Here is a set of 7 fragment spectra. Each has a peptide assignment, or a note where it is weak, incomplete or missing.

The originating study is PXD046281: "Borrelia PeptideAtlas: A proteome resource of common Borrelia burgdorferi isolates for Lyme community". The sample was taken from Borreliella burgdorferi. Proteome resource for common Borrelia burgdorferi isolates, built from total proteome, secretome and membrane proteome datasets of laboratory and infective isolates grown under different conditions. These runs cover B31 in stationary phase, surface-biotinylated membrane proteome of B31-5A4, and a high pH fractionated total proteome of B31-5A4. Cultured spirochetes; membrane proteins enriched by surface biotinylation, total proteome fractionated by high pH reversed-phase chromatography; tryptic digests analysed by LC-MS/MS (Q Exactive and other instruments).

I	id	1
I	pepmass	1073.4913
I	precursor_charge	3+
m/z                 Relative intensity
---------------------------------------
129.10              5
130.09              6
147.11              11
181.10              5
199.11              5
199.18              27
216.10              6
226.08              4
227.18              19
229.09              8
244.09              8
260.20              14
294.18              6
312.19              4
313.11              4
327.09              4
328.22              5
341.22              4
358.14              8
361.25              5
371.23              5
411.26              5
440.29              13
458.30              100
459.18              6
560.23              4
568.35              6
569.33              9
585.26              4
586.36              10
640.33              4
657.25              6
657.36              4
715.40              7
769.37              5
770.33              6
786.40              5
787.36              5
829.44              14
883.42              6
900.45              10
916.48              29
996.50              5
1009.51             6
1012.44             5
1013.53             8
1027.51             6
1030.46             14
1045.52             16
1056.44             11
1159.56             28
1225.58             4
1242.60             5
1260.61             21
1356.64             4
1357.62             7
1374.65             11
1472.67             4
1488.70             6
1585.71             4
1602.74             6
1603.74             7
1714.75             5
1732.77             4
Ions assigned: nothing assigned
Putative peptide: unassigned

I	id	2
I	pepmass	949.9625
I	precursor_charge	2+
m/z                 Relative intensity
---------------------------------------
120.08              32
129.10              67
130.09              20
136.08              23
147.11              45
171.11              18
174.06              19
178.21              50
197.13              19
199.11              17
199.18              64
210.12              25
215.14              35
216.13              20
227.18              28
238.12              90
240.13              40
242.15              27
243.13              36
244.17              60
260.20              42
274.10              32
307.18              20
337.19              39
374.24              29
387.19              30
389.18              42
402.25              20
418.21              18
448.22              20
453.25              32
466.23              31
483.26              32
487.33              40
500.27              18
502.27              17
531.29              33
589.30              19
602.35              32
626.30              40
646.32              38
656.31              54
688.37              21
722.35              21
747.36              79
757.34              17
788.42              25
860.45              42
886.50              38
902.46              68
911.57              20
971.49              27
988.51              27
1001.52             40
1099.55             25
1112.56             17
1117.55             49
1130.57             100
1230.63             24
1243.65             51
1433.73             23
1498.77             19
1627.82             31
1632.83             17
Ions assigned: nothing assigned
Putative peptide: unknown

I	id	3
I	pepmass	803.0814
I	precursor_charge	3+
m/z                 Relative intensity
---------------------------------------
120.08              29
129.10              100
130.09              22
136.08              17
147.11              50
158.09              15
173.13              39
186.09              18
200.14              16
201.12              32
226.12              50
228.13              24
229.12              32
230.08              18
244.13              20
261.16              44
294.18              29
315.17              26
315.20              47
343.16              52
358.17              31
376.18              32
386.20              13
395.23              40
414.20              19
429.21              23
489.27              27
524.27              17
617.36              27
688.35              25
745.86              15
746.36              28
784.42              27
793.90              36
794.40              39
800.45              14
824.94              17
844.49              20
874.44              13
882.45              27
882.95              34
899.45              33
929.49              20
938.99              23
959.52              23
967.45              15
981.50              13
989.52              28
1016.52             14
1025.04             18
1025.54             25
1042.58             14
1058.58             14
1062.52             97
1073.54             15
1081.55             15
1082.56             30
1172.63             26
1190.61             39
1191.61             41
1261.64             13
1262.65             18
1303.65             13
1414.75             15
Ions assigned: nothing assigned
Putative peptide: unknown

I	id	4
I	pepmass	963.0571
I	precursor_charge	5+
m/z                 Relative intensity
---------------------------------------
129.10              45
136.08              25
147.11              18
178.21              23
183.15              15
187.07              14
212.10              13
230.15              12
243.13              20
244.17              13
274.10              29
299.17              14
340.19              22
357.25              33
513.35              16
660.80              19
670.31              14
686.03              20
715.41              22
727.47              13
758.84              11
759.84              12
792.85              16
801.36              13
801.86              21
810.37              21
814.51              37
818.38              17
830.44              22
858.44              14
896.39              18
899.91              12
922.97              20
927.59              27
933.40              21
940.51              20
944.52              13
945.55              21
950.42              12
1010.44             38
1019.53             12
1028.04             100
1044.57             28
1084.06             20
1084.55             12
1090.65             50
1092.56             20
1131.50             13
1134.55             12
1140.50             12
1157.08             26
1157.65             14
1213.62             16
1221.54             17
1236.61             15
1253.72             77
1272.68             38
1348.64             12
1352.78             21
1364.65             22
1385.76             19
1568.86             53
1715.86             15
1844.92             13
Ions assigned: nothing assigned
Putative peptide: not identified

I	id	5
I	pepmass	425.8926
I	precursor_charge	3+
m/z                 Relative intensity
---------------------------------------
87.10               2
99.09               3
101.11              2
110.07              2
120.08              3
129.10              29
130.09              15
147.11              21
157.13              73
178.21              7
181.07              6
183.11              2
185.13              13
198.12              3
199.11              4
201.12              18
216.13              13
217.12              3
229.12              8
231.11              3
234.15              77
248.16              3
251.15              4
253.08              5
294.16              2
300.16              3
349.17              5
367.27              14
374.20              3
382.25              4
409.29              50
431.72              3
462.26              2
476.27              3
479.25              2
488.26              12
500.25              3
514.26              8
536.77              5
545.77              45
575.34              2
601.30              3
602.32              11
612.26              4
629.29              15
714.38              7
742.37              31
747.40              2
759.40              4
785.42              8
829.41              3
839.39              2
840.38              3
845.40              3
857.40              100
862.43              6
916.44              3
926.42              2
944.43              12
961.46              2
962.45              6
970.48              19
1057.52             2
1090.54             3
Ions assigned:
234.15  y2
157.13  a2
545.77  y9(2+)
129.10  y1-18
147.11  y1
201.12  int. LD-28
130.09  y1-17
216.13  y2-18
185.13  b2
488.26  y8(2+)
602.32  y10(2+)
229.12  int. LD
514.26  int. LDRE
862.43  y7
349.17  y3
536.77  y9-18(2+)
374.20  y6(2+)
845.40  y7-17
500.25  int. DLDR
217.12  y2-17
1090.54  y9
300.16  b3
431.72  y7(2+)
101.11  imm(K)
462.26  y4
747.40  y6
479.25  y8-18(2+)
Putative peptide: ALDLDRELN[Deamidated]SK via the M+1 peak
ID confidence: 99%

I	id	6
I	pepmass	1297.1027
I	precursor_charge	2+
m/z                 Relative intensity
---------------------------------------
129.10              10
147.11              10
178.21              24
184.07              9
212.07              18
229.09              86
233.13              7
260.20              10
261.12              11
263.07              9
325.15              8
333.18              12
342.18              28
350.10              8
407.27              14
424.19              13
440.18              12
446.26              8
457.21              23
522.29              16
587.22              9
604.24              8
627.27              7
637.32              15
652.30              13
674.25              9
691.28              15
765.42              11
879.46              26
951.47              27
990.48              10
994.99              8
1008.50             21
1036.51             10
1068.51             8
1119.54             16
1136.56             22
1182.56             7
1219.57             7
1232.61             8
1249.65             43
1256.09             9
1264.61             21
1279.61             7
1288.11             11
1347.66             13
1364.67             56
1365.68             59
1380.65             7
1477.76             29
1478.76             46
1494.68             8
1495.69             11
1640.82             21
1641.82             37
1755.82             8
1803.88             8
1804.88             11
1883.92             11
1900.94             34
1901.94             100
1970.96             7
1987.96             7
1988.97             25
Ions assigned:
1901.94  y15 13C
229.09  b2
1365.68  y11 13C
1364.67  y11
1478.76  y12 13C
1249.65  y10
1641.82  y13 13C
1900.94  y15
1477.76  y12
342.18  b3
879.46  y7
1988.97  y16 13C
457.21  b4
1136.56  y9
1640.82  y13
1008.50  y8
212.07  b2-17
1119.54  y9-17
522.29  y4
691.28  b6
637.32  y5
407.27  y3
424.19  int. PYY
652.30  int. PYYID
1347.66  y11-17
440.18  b4-17
1804.88  y14 13C
1883.92  y15-17
765.42  y6
261.12  int. PY
129.10  y1-18
260.20  y2
147.11  y1
263.07  int. DM[Oxidation]
674.25  b6-17
587.22  b5-17
604.24  b5
1803.88  y14
350.10  int. DM[Oxidation]S
1232.61  y10-17
325.15  b3-17
233.13  int. PY-28
1970.96  y16-17
1987.96  y16
627.27  b6-64
Putative peptide: NNIDM[Oxidation]SPYYIDLQENKDDFLK via the M+2 peak
ID confidence: 99%

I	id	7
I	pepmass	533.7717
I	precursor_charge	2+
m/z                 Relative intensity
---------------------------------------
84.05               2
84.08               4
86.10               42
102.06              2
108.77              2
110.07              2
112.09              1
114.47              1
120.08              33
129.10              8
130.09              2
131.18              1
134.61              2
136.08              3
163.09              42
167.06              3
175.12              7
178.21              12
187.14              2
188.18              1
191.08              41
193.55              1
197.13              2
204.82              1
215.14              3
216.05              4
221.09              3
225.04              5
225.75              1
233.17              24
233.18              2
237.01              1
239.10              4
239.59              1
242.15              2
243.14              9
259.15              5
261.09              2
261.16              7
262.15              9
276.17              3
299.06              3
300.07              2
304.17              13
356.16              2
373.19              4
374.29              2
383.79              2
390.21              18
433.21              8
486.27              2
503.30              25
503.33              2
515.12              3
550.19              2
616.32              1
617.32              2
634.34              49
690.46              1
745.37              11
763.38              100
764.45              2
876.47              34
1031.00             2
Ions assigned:
763.38  y6
634.34  y5
86.10  imm(L/I)
876.47  y7
120.08  imm(F)
503.30  y4
390.21  y3
745.37  y6-18
262.15  y2
243.14  int. IE
175.12  y1
373.19  y3-17
215.14  int. IE-28
486.27  y4-17
102.06  imm(E)
242.15  int. IQ
261.09  int. EM
84.05  imm(E-18)
617.32  y5-18 13C
616.32  y5-18
112.09  imm(R-17)
Putative peptide: [Acetyl]-FIEMIQSR via the M+1 peak
ID confidence: 90%